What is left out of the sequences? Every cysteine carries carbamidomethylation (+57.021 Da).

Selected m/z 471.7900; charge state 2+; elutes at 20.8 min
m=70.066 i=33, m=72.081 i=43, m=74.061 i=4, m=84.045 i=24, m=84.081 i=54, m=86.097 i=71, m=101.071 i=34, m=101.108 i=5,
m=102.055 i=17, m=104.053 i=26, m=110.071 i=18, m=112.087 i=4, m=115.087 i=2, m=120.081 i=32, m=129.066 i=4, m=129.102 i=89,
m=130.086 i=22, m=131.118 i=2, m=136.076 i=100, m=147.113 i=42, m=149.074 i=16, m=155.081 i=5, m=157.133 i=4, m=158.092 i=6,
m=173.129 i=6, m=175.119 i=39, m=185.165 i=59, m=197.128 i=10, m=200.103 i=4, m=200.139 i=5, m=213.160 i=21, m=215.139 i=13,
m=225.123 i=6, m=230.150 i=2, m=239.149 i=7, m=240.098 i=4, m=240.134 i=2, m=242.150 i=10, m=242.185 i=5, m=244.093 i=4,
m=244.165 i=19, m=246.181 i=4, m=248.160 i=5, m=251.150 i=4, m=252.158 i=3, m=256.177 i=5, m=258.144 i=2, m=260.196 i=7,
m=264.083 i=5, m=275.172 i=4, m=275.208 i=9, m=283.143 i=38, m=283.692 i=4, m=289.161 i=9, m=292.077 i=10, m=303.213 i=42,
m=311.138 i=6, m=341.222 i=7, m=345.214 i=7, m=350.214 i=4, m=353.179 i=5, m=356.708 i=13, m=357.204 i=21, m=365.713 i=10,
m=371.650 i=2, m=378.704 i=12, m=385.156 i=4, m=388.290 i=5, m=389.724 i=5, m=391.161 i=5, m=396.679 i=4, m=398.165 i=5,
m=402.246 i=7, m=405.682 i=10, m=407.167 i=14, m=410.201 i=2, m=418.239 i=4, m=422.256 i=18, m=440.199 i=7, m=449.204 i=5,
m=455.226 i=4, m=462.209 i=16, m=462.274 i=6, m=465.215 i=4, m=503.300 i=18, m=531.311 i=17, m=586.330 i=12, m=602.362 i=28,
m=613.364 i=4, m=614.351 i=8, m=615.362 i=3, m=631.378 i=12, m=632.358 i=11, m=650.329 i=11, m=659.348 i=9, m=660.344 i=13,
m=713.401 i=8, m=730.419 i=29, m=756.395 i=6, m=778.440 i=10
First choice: VLQALDKR, almost certain
Mods: none | Matched intensity: 38% | Bonds covered: 6 of 7 | Protein match: Phosphoenolpyruvate carboxykinase [GTP] (100115526, A0A7M7G288) | Protein positions: 283-290 | Measured neutral mass: 941.565 Da | Residues the ladder does not order: A4-L5
Ion assignments: 72.081 (imm V), 84.045 (imm Q-NH3), 84.081 (imm K-NH3), 86.097 (imm L/I), 101.071 (imm Q), 101.108 (imm K), 112.087 (imm R-NH3), 158.092 (y1-NH3), 175.119 (y1), 185.165 (a2), 213.160 (b2), 303.213 (y2), 341.222 (b3), 356.708 (y6-H2O++), 357.204 (y6-NH3++), 365.713 (y6++), 418.239 (y3), 422.256 (y7++), 602.362 (y5), 713.401 (y6-NH3), 730.419 (y6)

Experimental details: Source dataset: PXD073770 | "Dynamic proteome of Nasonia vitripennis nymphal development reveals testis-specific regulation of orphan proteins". Sample: Nasonia vitripennis. Proteolytic enzyme: trypsin. The instrument used was Q Exactive HF.